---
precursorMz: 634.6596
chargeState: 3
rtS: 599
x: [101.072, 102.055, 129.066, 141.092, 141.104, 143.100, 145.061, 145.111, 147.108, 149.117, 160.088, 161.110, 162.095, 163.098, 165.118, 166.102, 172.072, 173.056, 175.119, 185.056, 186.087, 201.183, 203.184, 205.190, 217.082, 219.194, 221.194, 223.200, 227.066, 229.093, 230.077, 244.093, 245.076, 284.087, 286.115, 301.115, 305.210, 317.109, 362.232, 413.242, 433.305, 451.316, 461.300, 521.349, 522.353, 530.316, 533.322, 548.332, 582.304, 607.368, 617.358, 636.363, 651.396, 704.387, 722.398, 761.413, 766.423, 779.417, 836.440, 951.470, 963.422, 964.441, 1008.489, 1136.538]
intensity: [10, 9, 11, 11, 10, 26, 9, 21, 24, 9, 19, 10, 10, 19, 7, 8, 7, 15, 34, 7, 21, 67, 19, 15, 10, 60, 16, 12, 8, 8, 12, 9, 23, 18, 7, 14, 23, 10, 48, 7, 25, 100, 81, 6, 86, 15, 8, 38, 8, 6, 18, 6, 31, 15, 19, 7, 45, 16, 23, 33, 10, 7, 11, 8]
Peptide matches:
  (itraq8)-GVSSSGGDGQDEAK(itraq8) (99%)
Monoisotopic mass: 1900.9588 Da | Precursor error: -0.9 ppm | Intensity explained: 60% | Bonds covered: 12 of 13 | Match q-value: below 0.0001 | Measured neutral mass: 1900.957 Da | Order not fixed by the main ion series: none
Explained peaks:
y1	451.316
y2	522.353
y3	651.396
y4	766.423
b1	362.232
b2	461.300
b3	548.332
b5	722.398
b6	779.417
b7	836.440
b8	951.470
b9	1008.489
b10	1136.538
b4-18	617.358
b5-18	704.387
b6-18	761.413
a2	433.305
internal SG	145.061
internal GD	173.056
internal GQ	186.087
internal DE-28	217.082
internal DE-18	227.066
internal GGD	230.077
internal QD	244.093
internal DE	245.076
internal DGQ	301.115
internal SGGD	317.109
Imm-Q	101.072
Imm-E	102.055
intact tag	305.210

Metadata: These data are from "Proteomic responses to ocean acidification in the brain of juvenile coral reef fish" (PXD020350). Source species: Acanthochromis polyacanthus. The sample: material: whole brain; time: juvenile, 5 weeks old; extract: protein, tryptic peptides, SCX fractionated; mixed channels: control and elevated CO2 (short-term, long-term, inter-generational) for sensitive and tolerant parental phenotypes. Digestion protease: trypsin. Instrument for these spectra: Q Exactive HF.